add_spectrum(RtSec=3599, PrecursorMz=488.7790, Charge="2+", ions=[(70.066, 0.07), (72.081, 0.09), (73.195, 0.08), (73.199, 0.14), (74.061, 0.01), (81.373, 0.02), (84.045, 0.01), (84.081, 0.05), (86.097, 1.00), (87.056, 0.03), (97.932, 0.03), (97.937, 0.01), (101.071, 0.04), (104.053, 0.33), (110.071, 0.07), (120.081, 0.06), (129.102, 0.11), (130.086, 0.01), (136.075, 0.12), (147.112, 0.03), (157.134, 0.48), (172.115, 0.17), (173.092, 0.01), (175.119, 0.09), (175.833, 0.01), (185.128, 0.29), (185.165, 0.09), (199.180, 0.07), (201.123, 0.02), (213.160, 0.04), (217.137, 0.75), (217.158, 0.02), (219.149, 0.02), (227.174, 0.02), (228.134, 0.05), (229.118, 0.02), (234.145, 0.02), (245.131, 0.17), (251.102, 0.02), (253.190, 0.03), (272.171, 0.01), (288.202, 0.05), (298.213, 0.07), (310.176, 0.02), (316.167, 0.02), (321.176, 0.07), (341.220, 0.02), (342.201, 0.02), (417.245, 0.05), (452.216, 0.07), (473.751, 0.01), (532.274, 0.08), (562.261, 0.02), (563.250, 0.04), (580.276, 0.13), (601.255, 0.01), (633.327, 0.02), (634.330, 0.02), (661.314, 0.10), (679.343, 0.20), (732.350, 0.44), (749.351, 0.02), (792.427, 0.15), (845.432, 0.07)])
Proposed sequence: ALIVQMSSK (0.99)
Modified residues: none
Elemental formula: C42H77N11O13S
Error: +1.2 ppm
Bonds covered: 7 of 8
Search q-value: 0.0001
Measured neutral mass: 975.543 Da
Residues the ladder does not order: A1-L2
Annotation: 72.08: immonium V, 84.05: immonium Q-NH3, 84.08: immonium K-NH3, 86.10: immonium L/I, 101.07: immonium Q, 104.05: immonium M, 129.10: y1-H2O, 130.09: y1-NH3, 147.11: y1, 157.13: a2, 185.13: b2, 185.17: internal-IV-CO, 199.18: internal-LI-CO, 213.16: internal-IV, 227.17: internal-LI, 228.13: internal-VQ, 234.15: y2, 298.21: b3, 321.18: y3, 341.22: internal-IVQ, 452.22: y4, 562.26: y5-H2O, 563.25: y5-NH3, 580.28: y5, 679.34: y6, 792.43: y7

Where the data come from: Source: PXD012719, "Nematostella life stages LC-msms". Taxon: Nematostella vectensis. Enzyme used for proteolysis: trypsin. Fragment spectra were generated by HCD and measured on Q Exactive.